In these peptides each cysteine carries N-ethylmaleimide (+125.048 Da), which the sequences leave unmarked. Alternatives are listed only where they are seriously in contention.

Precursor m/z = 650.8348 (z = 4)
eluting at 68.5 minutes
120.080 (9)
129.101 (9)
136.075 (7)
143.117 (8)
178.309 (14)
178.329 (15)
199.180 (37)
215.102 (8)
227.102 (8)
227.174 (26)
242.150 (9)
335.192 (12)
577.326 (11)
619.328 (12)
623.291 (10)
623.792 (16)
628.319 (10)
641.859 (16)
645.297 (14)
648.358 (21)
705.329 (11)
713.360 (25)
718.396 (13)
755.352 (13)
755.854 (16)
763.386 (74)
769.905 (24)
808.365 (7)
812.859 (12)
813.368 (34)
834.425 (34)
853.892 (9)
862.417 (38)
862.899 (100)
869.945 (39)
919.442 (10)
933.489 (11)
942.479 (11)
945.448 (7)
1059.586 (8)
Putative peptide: KVEELDVEKPEELEAVDAELTSK [0.90]
Mods: none
Chemical formula: C112H186N26O44
Monoisotopic mass: 2599.3116 Da
Explained intensity: 35%
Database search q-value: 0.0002
Protein's organism: Rhodotorula toruloides
Precursor neutral mass: 2599.310 Da
Order not fixed by the main ion series: K1-E8, K9-E12, E19-L20, T21-K23
Peak labels: 129.101 y1-H2O, 335.192 y3, 577.326 y5, 648.358 y6, 713.360 b12++, 763.386 y7, 769.905 b13++, 834.425 b14++, 869.945 b15++, 933.489 y9, 942.479 b8

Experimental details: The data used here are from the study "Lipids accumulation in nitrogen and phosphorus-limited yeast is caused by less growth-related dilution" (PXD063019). Species in the dataset: Yarrowia lipolytica and Rhodotorula toruloides. The sample: strain: IFO0880; material: cells; method: label-free data-dependent acquisition, Orbitrap Fusion Lumos. The proteins had been digested by trypsin. Ion dissociation was performed by HCD.